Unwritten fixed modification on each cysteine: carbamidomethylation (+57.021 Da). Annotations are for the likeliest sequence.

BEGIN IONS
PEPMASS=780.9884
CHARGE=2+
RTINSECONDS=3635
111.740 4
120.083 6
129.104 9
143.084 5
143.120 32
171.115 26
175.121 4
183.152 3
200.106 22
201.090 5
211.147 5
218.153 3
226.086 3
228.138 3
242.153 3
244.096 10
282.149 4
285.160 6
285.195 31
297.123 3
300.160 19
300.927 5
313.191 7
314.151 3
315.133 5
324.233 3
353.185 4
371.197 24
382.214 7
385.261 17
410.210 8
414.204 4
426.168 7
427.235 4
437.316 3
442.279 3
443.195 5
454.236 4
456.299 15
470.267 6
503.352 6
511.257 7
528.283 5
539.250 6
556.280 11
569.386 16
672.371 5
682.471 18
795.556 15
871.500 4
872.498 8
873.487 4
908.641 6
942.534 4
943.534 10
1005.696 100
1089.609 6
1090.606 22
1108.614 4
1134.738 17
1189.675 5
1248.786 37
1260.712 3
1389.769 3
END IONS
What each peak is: y1 = 175.121; y3 = 385.261; y4 = 456.299; y5 = 569.386; y6 = 682.471; y7 = 795.556; y8 = 908.641; y9 = 1005.696; y9++ = 503.352; y10 = 1134.738; y11 = 1248.786; b2 = 143.084; b3 = 200.106; b4 = 313.191; b5 = 427.235; b6 = 556.280; b5-NH3 = 410.210; b6-NH3 = 539.250; a4 = 285.195; a6 = 528.283; GI-CO internal = 143.120; GI internal = 171.115; PI-CO internal = 183.152; PI internal = 211.147; NE-H2O internal = 226.086; IN internal = 228.138; AGI internal = 242.153; NE internal = 244.096; GIN internal = 285.160; PII internal = 324.233; GINE internal = 414.204; PIII internal = 437.316; INEP internal = 454.236
Best hit: AAGINEPIIILAPIR
Est. probability: 99%
Other possibilities: n/a
Chemical formula: C72H125N19O19
Calculated monoisotopic mass: 1559.9399 Da
Mass error: +14.3 ppm
Residues the ladder does not order: P13-I14

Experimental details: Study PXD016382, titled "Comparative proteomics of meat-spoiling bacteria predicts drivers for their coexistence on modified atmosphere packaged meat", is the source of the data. Experimental condition: material: bacterial cells; medium: meat simulation medium; time: exponential growth phase. Digest: trypsin. Note that the data were acquired on Q Exactive HF-X with HCD fragmentation.